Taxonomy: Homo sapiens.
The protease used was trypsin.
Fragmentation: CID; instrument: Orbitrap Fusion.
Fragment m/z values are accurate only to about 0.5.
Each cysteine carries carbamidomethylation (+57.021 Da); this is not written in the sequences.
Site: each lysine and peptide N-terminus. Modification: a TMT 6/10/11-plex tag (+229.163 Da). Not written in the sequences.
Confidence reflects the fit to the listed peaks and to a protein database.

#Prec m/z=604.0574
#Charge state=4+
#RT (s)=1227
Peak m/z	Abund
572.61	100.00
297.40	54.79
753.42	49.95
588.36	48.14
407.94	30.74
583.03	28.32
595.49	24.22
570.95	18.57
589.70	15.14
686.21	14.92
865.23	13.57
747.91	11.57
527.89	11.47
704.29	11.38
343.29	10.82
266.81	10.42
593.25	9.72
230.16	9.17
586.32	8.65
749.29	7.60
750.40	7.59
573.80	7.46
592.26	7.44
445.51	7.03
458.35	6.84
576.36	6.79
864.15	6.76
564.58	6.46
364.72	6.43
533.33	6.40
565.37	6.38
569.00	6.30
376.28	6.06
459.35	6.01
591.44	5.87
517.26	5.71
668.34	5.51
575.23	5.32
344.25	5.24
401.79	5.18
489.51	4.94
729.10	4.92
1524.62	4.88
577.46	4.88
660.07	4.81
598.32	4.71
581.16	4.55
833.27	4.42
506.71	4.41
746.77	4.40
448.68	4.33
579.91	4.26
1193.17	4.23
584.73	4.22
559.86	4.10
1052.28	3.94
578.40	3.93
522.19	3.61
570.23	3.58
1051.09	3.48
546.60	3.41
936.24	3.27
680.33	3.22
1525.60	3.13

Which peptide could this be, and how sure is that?
NNMDENMDESDKRK
Confidence in the match: 0.99

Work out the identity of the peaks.
y1 = 376.28 | y2(2+) = 266.81 | y3(2+) = 445.51 | y5(2+) = 546.60 | y9(3+) = 527.89 | y10(3+) = 570.95 | b2 = 458.35 | b4 = 704.29 | b5 = 833.27 | b11 = 1524.62 | b4-18 = 686.21 | b8-18(2+) = 588.36 | b11+i = 1525.60